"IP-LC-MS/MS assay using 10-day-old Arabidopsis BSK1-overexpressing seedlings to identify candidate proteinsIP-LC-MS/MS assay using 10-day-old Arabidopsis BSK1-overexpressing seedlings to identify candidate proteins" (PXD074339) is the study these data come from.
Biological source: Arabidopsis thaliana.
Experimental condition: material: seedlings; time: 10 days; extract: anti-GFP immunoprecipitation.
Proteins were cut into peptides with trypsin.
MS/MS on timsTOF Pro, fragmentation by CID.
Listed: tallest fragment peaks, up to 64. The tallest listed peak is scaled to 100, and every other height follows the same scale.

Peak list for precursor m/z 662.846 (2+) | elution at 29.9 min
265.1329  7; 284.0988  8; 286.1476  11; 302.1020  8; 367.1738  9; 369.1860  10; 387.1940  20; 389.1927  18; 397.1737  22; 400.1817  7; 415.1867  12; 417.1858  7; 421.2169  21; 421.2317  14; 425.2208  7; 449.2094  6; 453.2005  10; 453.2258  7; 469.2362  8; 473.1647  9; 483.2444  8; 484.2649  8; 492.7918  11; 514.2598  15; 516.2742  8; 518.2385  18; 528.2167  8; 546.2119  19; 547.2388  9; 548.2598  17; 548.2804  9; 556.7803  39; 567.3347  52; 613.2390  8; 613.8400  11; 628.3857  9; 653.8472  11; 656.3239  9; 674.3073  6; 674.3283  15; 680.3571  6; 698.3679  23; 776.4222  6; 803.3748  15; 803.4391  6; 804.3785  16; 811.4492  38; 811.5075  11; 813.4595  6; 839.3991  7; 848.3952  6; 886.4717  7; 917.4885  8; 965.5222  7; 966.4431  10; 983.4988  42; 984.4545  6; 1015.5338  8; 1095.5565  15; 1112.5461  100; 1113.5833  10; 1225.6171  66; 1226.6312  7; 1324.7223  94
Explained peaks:
m/z 698.3679: y5
m/z 811.4492: y6
m/z 983.4988: y8
m/z 1112.5461: y9
m/z 556.7803: y9^2
m/z 1225.6171: y10
m/z 514.2598: b5
m/z 886.4717: b8
m/z 1015.5338: b9
m/z 421.2169: y3-H2O
m/z 680.3571: y5-H2O
m/z 483.2444: y8-H2O^2
m/z 548.2598: y9-NH3^2
m/z 653.8472: parent-H2O^2
m/z 302.1020: internal EGD
m/z 389.1927: internal MKE
m/z 415.1867: internal IEGD
m/z 417.1858: internal GDLM
m/z 1226.6312: y10+i
Interpretation: VIEGDLMKEYK [0.98]
Molecular formula: C59H97N13O19S
Calculated mass: 1323.6744 Da
Explained intensity: 44%
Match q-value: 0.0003
Observed mass: 1323.677 Da
Residues the ladder does not order: G4-D5, M7-K8, Y10-K11